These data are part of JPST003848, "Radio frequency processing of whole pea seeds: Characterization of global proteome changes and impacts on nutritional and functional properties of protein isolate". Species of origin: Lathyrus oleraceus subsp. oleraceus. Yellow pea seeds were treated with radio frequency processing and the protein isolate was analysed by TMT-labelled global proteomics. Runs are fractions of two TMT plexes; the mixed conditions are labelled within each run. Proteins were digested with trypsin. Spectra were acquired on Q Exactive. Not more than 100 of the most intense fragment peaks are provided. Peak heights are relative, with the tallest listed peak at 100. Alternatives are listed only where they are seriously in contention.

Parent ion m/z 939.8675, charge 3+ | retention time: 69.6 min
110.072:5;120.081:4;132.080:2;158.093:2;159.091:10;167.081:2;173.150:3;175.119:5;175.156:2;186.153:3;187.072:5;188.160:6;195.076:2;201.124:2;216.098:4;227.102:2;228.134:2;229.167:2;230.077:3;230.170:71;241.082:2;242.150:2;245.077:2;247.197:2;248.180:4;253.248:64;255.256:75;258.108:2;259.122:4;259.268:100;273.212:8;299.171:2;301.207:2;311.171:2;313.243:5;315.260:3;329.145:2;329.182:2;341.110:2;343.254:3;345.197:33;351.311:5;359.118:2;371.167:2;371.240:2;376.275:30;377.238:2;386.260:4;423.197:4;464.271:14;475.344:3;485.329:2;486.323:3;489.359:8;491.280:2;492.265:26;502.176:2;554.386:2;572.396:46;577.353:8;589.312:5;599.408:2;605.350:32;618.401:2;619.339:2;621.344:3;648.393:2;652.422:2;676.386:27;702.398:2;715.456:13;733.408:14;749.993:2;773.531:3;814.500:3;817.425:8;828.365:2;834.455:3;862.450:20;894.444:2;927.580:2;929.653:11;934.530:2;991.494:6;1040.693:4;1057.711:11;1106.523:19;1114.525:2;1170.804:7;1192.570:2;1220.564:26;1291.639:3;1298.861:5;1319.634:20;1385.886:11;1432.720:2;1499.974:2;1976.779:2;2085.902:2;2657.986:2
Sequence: (tmt)-N(deam)FLAGEEDNVISQIQK(tmt)PVK(tmt)
Reliability: very strong, 99%
Modifications: a TMT 6/10/11-plex tag on the N-terminus, deamidation on N1, a TMT 6/10/11-plex tag on K16 and a TMT 6/10/11-plex tag on K19 | Precursor error: -3.0 ppm | Matched intensity: 55% | Bonds covered: 18 of 18 | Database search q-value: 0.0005 | Measured neutral mass: 2816.581 Da
Identified fragments: Imm-F at 120.081, GE internal at 187.072, IS internal at 201.124, SQ internal at 216.098, DN internal at 230.077, intact tag at 230.170, QI internal at 242.150, ED internal at 245.077, AGE internal at 258.108, ISQ-H2O internal at 311.171, DNV internal at 329.145, ISQ internal at 329.182, EDN-H2O internal at 341.110, b1 at 345.197, EDN internal at 359.118, y1 at 376.275, a2 at 464.271, y2 at 475.344, QK(tmt) internal at 486.323, b2 at 492.265, y3-H2O at 554.386, y3 at 572.396, a3 at 577.353, IQK(tmt) internal at 599.408, b3 at 605.350, a4 at 648.393, b4 at 676.386, b5 at 733.408, y9++ at 749.993, a6 at 834.455, b6 at 862.450, y4 at 929.653, b7 at 991.494, y5-NH3 at 1040.693, y5 at 1057.711, b8 at 1106.523, y6 at 1170.804, a9 at 1192.570, b9 at 1220.564, a10 at 1291.639, y7 at 1298.861, b10 at 1319.634, y8 at 1385.886, b11 at 1432.720